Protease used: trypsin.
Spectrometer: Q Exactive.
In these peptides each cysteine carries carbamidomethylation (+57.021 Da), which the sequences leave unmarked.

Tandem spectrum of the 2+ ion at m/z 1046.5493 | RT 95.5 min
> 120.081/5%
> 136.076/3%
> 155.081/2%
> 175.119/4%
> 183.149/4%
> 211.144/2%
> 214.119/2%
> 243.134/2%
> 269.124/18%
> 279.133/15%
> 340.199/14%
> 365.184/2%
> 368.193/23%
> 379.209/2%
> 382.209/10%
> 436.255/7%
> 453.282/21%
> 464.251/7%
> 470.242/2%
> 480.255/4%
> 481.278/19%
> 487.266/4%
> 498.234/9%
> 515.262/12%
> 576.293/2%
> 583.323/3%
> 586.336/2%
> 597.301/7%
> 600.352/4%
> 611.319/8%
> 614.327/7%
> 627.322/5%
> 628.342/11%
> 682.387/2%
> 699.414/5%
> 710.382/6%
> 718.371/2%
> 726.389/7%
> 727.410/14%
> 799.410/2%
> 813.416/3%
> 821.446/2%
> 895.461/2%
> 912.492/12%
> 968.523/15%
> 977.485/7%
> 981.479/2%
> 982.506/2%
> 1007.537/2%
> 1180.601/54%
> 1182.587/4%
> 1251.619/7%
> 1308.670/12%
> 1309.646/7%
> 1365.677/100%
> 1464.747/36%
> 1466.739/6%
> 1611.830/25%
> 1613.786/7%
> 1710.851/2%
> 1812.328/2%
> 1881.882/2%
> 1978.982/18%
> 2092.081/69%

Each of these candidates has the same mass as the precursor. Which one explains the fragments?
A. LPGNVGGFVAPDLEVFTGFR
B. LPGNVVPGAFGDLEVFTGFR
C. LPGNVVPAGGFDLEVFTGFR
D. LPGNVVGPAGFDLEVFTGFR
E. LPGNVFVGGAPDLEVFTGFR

Option E. In terms of matched b and y ions, the counts are 15 for A, 12 for B, 12 for C, 12 for D and 20 for E.

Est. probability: 99%
What each peak is: 1365.677 = y13 | 2092.081 = p | 1180.601 = y10 | 1464.747 = y14 | 1611.830 = y15 | 368.193 = internal PGNV | 453.282 = a5 | 481.278 = b5 | 269.124 = internal PGN | 1978.982 = y19 | 968.523 = y8 | 727.410 = b7 | 515.262 = internal PGNVF | 912.492 = b10 | 1308.670 = y12 | 628.342 = b6 | 382.209 = b4 | 611.319 = b6-NH3 | 614.327 = internal PGNVFV | 1251.619 = y11 | 726.389 = y6 | 464.251 = b5-NH3 | 710.382 = b7-NH3 | 120.081 = Imm-F | 699.414 = a7 | 627.322 = y5 | 480.255 = y4 | 183.149 = a2 | 175.119 = y1 | 600.352 = a6 | 243.134 = internal LE | 1710.851 = y16 | 379.209 = y3 | 211.144 = b2 | 155.081 = internal PG | 365.184 = b4-NH3 | 981.479 = y19-NH3 2+ | 214.119 = internal NV | 895.461 = b10-NH3